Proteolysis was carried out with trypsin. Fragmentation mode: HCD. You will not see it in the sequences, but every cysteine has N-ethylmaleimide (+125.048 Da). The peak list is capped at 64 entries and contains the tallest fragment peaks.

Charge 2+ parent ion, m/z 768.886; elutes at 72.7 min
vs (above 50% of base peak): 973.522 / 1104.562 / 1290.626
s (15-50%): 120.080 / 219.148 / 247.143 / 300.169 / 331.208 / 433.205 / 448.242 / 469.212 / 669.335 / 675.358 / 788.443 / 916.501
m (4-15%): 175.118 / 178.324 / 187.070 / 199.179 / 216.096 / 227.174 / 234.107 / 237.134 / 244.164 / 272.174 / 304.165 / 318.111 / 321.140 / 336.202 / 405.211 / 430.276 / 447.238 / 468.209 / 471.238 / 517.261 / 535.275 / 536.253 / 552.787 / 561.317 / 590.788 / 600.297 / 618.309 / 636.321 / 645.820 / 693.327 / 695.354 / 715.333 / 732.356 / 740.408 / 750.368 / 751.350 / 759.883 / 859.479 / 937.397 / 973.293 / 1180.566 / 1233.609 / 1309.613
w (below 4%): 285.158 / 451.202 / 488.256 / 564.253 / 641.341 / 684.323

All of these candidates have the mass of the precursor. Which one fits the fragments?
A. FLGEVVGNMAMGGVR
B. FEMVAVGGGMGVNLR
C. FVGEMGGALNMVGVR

Final answer: C, FVGEMGGALNMVGVR.

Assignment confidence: firm, 99%
Fragment assignments: 120.080: imm. F, 175.118: y1+, 187.070: GE internal, 219.148: a2+, 247.143: b2+, 304.165: b3+, 318.111: GEM internal, 331.208: y3+, 405.211: a4+, 430.276: y4+, 433.205: b4+, 536.253: a5+, 552.787: y11++, 561.317: y5+, 564.253: b5+, 645.820: y13++, 675.358: y6+, 695.354: y14++, 759.883: precursor-H2O++, 788.443: y7+, 859.479: y8+, 916.501: y9+, 973.522: y10+, 1104.562: y11+, 1233.609: y12+, 1290.626: y13+